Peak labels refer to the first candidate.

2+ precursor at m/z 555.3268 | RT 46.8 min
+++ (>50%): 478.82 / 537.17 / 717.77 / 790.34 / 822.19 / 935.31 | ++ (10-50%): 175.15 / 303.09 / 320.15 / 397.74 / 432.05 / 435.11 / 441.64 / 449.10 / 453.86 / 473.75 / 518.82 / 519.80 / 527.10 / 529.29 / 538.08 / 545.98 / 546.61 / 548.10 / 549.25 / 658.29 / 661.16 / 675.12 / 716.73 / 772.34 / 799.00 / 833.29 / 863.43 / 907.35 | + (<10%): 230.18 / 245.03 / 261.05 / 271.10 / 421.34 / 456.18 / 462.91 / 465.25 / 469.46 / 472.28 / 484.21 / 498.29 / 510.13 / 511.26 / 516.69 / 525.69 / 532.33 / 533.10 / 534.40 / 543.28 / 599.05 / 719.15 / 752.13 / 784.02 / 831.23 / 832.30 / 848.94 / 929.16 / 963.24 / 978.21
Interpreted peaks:
m/z 175.15: y1+ +R
m/z 435.11: y3+ +FI
m/z 548.10: y4+ +L
m/z 661.16: y5+ +L
m/z 790.34: y6+ +E
m/z 473.75: y7++ +R
m/z 320.15: b2+ +YR
m/z 449.10: b3+ +E
m/z 675.12: b5+ +LL
m/z 822.19: b6+ +F
m/z 935.31: b7+ +I
m/z 271.10: y2-NH3+
m/z 772.34: y6-H2O+
m/z 303.09: b2-NH3+
m/z 432.05: b3-NH3+
m/z 545.98: precursor-H2O++
Sequence: YRELLFIR
Assignment confidence: high
PTMs: none
Calculated monoisotopic mass: 1108.6393 Da
Precursor mass error: -0.2 ppm
Matched intensity: 37%
Residues the ladder does not order: none

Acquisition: The digesting enzyme was trypsin. The peptide ions were fragmented by CID; the mass spectrometer was Orbitrap Fusion Lumos. Fragment tolerance: 0.5 m/z.